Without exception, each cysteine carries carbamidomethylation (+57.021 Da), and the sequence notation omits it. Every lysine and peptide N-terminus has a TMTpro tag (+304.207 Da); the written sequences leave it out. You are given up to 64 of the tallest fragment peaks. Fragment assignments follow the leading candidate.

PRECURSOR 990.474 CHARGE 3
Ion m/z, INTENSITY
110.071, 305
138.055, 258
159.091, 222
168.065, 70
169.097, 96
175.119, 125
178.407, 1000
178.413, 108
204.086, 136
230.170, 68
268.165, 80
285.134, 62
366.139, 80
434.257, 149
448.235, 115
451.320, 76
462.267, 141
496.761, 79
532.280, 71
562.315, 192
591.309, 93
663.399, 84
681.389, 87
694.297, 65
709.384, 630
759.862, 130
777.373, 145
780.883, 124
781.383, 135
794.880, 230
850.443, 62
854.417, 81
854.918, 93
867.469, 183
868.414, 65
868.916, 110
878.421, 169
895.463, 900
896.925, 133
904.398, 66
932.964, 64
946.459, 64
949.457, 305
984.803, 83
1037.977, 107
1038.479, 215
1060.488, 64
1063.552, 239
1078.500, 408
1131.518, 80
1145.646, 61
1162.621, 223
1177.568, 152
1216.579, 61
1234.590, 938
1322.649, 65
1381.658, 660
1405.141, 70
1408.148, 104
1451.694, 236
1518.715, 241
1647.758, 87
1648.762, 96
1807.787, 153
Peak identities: y1 +R (175.119) | y4 +SSI (462.267) | y5 +E (591.309) | y7 +GE (777.373) | y8 +T (878.421) | y9 +A (949.457) | y10 +E (1078.500) | y11 +V (1177.568) | y12 +G (1234.590) | y13 +F (1381.658) | y14 +H (1518.715) | y14^2+ (759.862) | y15 +E (1647.758) | y16 +C (1807.787) | y16^2+ (904.398) | y19^2+ +PAV (1037.977) | b1 +E (434.257) | b2 +Q (562.315) | b3 +F (709.384) | b4 +W (895.463) | b6 +PA (1063.552) | b7 +V (1162.621) | b8 +C (1322.649) | b9 +E (1451.694) | b10^2+ +H (794.880) | b11^2+ +F (868.414) | b12^2+ +G (896.925) | b13^2+ +V (946.459) | y10-H2O (1060.488) | y12-H2O (1216.579) | a3 (681.389) | a4 (867.469) | prec-NH3^3+ (984.803) | PA internal (169.097) | PAV internal (268.165) | HF internal (285.134) | PAVCEH internal (694.297) | imm. H (110.071) | imm. W (159.091) | b11^2+ iso1 (868.916) | y19^2+ iso1 (1038.479) | y15 iso1 (1648.762)
ID: EQFWPAVCEHFGVEATGEESSIR, 99%
Mods: only the fixed ones
Chemical formula: C125[13C]7H194N32[15N]2O42S
Calculated mass: 2968.3986 Da
Matched intensity: 74%
Backbone bonds with an ion: 18 of 22
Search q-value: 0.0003
From protein: NADPH--cytochrome P450 reductase (POR, P16435)
Residues: 221-243

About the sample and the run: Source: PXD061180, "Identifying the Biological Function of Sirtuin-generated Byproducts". Taxon: Homo sapiens. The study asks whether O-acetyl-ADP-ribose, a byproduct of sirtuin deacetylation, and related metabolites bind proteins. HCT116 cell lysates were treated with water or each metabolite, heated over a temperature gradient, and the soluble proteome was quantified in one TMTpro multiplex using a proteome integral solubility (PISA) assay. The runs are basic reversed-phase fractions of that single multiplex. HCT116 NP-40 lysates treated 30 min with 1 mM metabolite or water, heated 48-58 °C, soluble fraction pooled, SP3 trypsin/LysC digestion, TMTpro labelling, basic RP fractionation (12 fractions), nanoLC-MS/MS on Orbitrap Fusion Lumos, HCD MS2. Sample conditions: strain: HCT116; material: cell lysate; extract: soluble fraction after 48-58 °C heat gradient; multiplexed treatments: water control, O-acetyl-ADP-ribose, ADP-ribose, nicotinamide, NAD, AMP (1 mM each). Proteolysis was carried out with trypsin. The fragmentation method was HCD, and the measurements were made on Orbitrap Fusion Lumos.